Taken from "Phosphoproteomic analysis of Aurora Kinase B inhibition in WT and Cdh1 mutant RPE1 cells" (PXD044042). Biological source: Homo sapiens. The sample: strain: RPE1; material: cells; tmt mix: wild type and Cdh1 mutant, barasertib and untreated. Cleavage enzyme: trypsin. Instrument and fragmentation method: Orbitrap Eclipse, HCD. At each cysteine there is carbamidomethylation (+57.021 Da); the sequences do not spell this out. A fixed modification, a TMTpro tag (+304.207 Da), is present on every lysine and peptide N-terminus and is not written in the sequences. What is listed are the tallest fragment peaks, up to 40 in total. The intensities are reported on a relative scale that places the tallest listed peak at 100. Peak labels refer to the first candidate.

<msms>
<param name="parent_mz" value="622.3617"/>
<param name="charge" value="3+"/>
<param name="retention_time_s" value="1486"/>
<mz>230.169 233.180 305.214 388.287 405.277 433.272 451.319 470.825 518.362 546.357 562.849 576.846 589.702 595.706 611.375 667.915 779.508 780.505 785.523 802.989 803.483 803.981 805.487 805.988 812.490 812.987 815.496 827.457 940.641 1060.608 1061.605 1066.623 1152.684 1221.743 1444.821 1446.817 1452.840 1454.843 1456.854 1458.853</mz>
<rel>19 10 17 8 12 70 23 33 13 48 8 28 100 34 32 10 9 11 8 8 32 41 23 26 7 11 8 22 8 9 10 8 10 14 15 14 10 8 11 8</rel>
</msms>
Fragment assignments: y1 +K 451.319, y3 +GK 940.641, y3++ 470.825, b1 +Q 433.272, b2 +L 546.357, y5-H3PO4++ 562.849, y6-H3PO4 1221.743, y6-H3PO4++ 611.375, y7-H3PO4++ 667.915, b5-H3PO4 827.457, a1 405.277, a2 518.362, precursor-H3PO4+++ 589.702, whole tag 305.214
Leading candidate: QLPS[+79.9663]DGKK, 0.99
Modifications: phosphorylation on S4
Elemental formula: C61[13C]21H141N14[15N]6O25P
Monoisotopic mass: 1864.0641 Da
Bond coverage: 4 of 7
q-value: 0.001
Order not fixed by the main ion series: P3-D5, G6-K7